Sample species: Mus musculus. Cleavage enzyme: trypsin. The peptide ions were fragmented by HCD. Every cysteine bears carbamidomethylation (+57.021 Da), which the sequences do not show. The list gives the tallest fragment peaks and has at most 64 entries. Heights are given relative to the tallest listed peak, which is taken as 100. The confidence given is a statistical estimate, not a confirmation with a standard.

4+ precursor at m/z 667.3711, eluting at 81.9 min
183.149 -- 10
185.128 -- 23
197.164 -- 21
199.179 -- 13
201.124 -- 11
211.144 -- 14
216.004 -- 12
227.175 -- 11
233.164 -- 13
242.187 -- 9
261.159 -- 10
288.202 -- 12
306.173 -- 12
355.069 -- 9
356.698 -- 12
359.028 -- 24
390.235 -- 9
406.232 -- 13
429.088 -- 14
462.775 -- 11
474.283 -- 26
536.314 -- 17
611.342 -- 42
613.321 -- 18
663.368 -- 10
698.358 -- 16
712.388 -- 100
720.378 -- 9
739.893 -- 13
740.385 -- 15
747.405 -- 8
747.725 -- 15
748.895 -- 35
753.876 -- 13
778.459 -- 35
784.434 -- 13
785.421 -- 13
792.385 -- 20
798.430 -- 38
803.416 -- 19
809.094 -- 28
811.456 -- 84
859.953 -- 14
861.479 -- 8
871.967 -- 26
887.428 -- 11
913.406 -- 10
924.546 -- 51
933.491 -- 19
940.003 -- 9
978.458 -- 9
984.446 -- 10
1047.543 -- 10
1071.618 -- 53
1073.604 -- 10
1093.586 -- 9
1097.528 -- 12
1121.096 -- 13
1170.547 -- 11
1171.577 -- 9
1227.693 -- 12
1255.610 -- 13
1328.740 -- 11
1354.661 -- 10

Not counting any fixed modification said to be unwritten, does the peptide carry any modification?
No modifications to list.

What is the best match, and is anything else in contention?
KIAIFGGTHGNELTGVFLVTHWLR (99%)

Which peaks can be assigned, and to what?
y2: 288.202
y3: 474.283
y4: 611.342
y4^2: 306.173
y5: 712.388
y5^2: 356.698
y6: 811.456
y6^2: 406.232
y7: 924.546
y7^2: 462.775
y8: 1071.618
y8^2: 536.314
y10: 1227.693
y11: 1328.740
y16^2: 940.003
y19^2: 1047.543
y20^2: 1121.096
y20^3: 747.725
y21^3: 785.421
y22^3: 809.094
b2: 242.187
b12^2: 613.321
b14^2: 720.378
b15^2: 748.895
b16^2: 798.430
b17^2: 871.967
b15-H2O^2: 739.893
b15-NH3^2: 740.385
int(IA): 185.128
int(VT): 201.124
int(IF-CO): 233.164
int(IF): 261.159

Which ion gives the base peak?
Ion: y5. m/z: 712.388. Corresponds to the last 5 residues (THWLR), charge 1+.

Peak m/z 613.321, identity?
Assignment for m/z 613.321: b12^2, i.e. the first 12 residues (KIAIFGGTHGNE), charge 2+.

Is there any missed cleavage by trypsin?
1 left uncut: after K1.

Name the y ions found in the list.
y2, y3, y4, y5, y6, y7, y8, y10, y11, y16, y19, y20, y21 and y22.